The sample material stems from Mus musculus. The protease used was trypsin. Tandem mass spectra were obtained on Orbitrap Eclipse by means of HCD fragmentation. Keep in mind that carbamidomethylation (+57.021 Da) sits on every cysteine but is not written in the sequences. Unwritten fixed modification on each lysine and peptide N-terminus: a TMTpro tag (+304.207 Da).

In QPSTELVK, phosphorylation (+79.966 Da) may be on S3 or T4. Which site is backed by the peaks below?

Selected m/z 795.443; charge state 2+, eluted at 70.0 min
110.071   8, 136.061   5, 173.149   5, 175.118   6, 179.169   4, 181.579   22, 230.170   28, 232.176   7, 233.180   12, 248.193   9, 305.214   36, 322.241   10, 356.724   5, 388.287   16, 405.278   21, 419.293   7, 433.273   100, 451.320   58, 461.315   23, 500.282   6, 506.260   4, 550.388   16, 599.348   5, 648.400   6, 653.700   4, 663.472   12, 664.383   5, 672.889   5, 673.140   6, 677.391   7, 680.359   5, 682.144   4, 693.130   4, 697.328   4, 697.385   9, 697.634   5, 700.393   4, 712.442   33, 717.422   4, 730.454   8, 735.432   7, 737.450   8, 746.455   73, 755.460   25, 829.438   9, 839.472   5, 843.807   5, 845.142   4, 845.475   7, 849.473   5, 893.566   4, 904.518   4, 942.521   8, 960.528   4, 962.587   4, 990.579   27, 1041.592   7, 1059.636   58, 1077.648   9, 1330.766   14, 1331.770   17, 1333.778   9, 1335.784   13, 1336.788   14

The ions b3 at 697.328 and y5 at 893.566 fit S3 and not T4. The site is S3, that is, QPS[Phospho]TELVK.

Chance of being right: 0.95
Ion assignments: 305.214 is cleaved tag, 405.278 is a1, 433.273 is b1, 451.320 is y1, 550.388 is y2, 599.348 is b3-H3PO4, 663.472 is y3, 697.328 is b3, 700.393 is b4-H3PO4, 746.455 is prec-H3PO4++, 829.438 is b5-H3PO4, 893.566 is y5, 942.521 is b6-H3PO4, 962.587 is y6-H3PO4, 1041.592 is b7-H3PO4, 1059.636 is y7-H3PO4